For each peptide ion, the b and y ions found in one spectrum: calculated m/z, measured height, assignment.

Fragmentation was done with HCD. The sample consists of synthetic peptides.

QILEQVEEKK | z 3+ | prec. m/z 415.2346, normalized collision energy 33
147.113	59	y1
242.150	11	b2
275.208	30	y2
316.684	6	y5^2
380.714	7	y6^2
404.250	18	y3
484.277	5	b4
501.777	30	y8^2
533.293	54	y4
632.361	100	y5
760.420	15	y6
889.463	11	y7

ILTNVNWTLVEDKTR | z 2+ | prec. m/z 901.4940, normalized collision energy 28
175.119	9	y1
227.175	19	b2
276.167	5	y2
328.223	7	b3
404.262	17	y3
442.266	12	b4
519.289	13	y4
541.334	20	b5
631.330	7	y10^2
648.331	23	y5
655.377	8	b6
680.865	5	y11^2
737.886	17	y12^2
747.400	28	y6
788.410	74	y13^2
841.457	10	b7
844.952	13	y14^2
860.484	24	y7
942.504	3	b8
961.531	55	y8
1147.611	41	y9
1261.654	100	y10
1360.722	18	y11
1474.765	14	y12
1575.812	17	y13

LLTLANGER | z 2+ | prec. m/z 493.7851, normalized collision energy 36
175.119	14	y1
227.175	22	b2
304.162	1	y2
328.223	7	b3
330.177	1	y6^2
361.183	5	y3
475.226	18	y4
546.263	58	y5
659.347	35	y6
760.395	100	y7
873.479	13	y8

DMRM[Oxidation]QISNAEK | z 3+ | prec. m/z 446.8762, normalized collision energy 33
147.113	32	y1
247.075	5	b2
275.609	5	b4^2
276.155	18	y2
339.639	6	b5^2
347.193	20	y3
403.176	13	b3
439.697	1	b7^2
461.235	17	y4
532.237	2	b9^2
546.777	12	y9^2
548.267	100	y5
550.211	15	b4
612.297	2	y10^2
661.352	11	y6
678.270	35	b5
789.410	2	y7

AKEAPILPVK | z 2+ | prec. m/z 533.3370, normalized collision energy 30
147.113	43	y1
200.139	73	b2
246.181	8	y2
329.182	32	b3
343.234	65	y3
400.219	26	b4
456.318	6	y4
497.272	5	b5
497.818	35	y9^2
666.455	68	y6
723.440	15	b7
737.492	47	y7
866.535	100	y8

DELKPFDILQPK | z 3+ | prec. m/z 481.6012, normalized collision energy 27
147.113	35	y1
244.166	75	y2
245.077	76	b2
372.224	13	y3
479.274	70	y8^2
485.308	94	y4
543.321	33	y9^2
583.309	15	b5
598.392	55	y5
599.863	39	y10^2
713.419	31	y6
845.404	45	b7
957.540	100	y8

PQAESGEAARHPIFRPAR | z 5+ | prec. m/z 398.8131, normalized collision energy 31
172.108	2	y3^2
175.119	16	y1
216.131	2	y5^3
226.119	40	b2
286.177	38	y7^3
297.156	36	b3
323.693	44	y5^2
331.863	2	y8^3
343.209	12	y3
380.235	51	y6^2
383.897	2	y9^3
407.576	25	y10^3
426.198	19	b4
428.761	47	y7^2
431.255	100	y11^3
474.269	42	y12^3
493.276	73	y13^3
497.291	14	y8^2
499.239	6	b10^2
513.230	3	b5
522.287	84	y14^3
565.301	30	y15^3
570.252	3	b6
588.980	9	y16^3
646.378	3	y5
856.515	2	y7

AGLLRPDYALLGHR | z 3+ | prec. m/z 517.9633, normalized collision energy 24
129.066	3	b2
156.593	1	y2^2
175.119	7	y1
185.103	4	y3^2
241.645	21	y4^2
242.150	9	b3
256.171	1	b5^2
298.187	22	y5^2
304.698	1	b6^2
312.178	7	y2
333.706	8	y6^2
355.234	1	b4
362.211	1	b7^2
369.199	100	y3
415.238	7	y7^2
443.743	19	b8^2
479.261	48	b9^2
482.283	86	y4
511.335	4	b5
521.277	4	y9^2
535.803	24	b10^2
592.345	6	b11^2
595.367	35	y5
599.328	12	y10^2
620.856	1	b12^2
655.870	34	y11^2
666.405	7	y6
689.385	2	b13^2
712.412	15	y12^2
723.415	8	b7
740.923	26	y13^2
829.468	2	y7
886.478	13	b8
944.495	1	y8
957.515	43	b9
1041.548	1	y9
1070.599	26	b10
1183.683	1	b11
1240.705	1	b12

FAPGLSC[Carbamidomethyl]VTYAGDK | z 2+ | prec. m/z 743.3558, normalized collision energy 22
147.113	1	y1
219.113	2	b2
316.166	1	b3
319.161	1	y3
390.198	1	y4
486.271	2	b5
553.262	1	y5
573.303	1	b6
634.303	100	y12^2
654.309	1	y6
669.822	3	y13^2
753.378	1	y7
913.408	1	y8
933.450	1	b9
1000.440	5	y9
1096.513	1	b10
1113.525	1	y10
1170.546	1	y11
1267.599	4	y12

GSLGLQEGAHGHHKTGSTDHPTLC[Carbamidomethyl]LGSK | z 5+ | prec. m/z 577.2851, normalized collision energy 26
145.061	15	b2
147.113	10	y1
258.145	5	b3
315.166	10	b4
438.236	39	y8^2
506.766	14	y9^2
523.262	6	b16^3
564.279	13	y10^2
564.281	13	y5
572.778	29	b12^2
580.290	7	y16^3
614.803	33	y11^2
624.298	11	b19^3
625.976	6	y17^3
641.308	7	b13^2
658.319	16	y12^2
685.352	100	b7
686.830	12	y13^2
690.669	63	y19^3
705.355	10	b14^2
733.356	29	y21^3
737.354	18	y14^2
776.370	32	y22^3
819.056	8	y23^3
875.466	7	y8